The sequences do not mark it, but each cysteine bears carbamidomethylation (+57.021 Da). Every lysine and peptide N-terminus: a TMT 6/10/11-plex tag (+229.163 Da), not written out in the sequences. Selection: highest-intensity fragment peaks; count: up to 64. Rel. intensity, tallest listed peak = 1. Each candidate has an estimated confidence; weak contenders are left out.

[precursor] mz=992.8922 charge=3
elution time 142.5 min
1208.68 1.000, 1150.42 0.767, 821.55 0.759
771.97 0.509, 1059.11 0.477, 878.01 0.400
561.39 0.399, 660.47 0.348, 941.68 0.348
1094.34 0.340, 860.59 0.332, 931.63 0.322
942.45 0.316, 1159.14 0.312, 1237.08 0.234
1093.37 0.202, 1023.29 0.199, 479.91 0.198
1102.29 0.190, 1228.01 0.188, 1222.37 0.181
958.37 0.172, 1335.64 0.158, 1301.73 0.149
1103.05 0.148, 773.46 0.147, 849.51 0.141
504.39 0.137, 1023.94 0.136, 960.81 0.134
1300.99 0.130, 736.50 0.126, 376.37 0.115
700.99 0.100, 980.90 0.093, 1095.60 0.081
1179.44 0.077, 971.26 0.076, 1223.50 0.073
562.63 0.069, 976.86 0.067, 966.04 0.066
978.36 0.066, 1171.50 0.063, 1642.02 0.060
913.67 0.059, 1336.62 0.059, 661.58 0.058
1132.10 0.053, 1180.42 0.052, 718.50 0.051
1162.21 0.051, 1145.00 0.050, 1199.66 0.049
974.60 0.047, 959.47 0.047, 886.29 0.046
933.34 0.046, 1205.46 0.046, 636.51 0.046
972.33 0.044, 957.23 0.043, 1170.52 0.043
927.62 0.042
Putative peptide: QQKDPSEEAAVLQYASLVGQK [confident, 99%]
Mods: only the fixed ones
Molecular formula: C123[13C]12H221N30[15N]3O41
Monoisotopic mass: 2975.6536 Da
Bond coverage: 15 of 20
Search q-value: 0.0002
From protein: Arginyl-tRNA--protein transferase 1 (ATE1, O95260)
Taxon: Homo sapiens
Measured neutral mass: 2975.655 Da
Assigned peaks: 376.37: y1; 504.39: y2; 561.39: y3; 660.47: y4; 773.46: y5; 860.59: y6; 931.63: y7; 1094.34: y8; 1222.37: y9; 1335.64: y10; 958.37: b4; 479.91: b4++; 636.51: b7++; 700.99: b8++; 736.50: b9++; 771.97: b10++; 1642.02: b11; 821.55: b11++; 878.01: b12++; 1023.29: b14++; 1059.11: b15++; 1102.29: b16++; 1159.14: b17++; 1208.68: b18++; 1237.08: b19++; 1199.66: b18-H2O++; 1228.01: b19-H2O++; 941.68: b13++ or b4-NH3; 1300.99: b20++ or y20-H2O++; 661.58: y4 13C; 959.47: b4 13C; 1223.50: y9 13C; 1336.62: y10 13C

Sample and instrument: The sample is from Homo sapiens. The proteins were cleaved with trypsin. The fragmentation method was CID, and the measurements were made on Orbitrap Fusion. The fragment scans are low resolution (about ±0.5 m/z).